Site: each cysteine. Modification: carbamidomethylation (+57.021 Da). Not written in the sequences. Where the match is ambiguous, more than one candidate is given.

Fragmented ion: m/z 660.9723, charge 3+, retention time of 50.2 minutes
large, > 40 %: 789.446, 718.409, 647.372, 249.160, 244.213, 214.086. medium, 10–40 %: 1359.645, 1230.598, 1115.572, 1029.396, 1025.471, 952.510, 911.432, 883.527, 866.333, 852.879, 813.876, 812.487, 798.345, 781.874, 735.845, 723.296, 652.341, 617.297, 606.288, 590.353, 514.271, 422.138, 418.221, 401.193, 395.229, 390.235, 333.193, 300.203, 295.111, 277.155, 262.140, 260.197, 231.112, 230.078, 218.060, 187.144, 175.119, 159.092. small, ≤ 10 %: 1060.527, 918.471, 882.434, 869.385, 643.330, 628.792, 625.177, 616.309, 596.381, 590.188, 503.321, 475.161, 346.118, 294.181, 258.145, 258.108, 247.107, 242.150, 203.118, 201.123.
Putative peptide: YLGCQEDYYAAGSLKDK [99%]
Formula: C87H129N21O30S
Monoisotopic mass: 1979.8935 Da
Error: +0.8 ppm
Bonds covered: 12 of 16
Source protein: Flavodoxin-like domain-containing protein (EHI_198580, C4LWQ4)
Protein's organism: Entamoeba histolytica
Measured neutral mass: 1979.895 Da
Order taken from the database: Y1-L2, G3-Q5, D16-K17
Marked peaks:
ion	m/z
a2	249.160
y8	789.446
y7	718.409
y6	647.372
y9	952.510
y15²⁺	852.879
b7	866.333
b2	277.155
b8	1029.396
y11	1230.598
y2	262.140
y10	1115.572
y12	1359.645
y3	390.235
y13-NH3²⁺	735.845
int GC	218.060
y8²⁺	395.229
y5	590.353
y4	503.321
int GCQ	346.118
int SL	201.123
int QE	258.108
int GCQE	475.161
int GSL	258.145

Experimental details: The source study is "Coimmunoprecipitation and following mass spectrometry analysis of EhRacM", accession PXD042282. Sample organism: Entamoeba histolytica HM-1:IMSS. The sample was digested using trypsin. Mass spectrometer used: Orbitrap Fusion Lumos.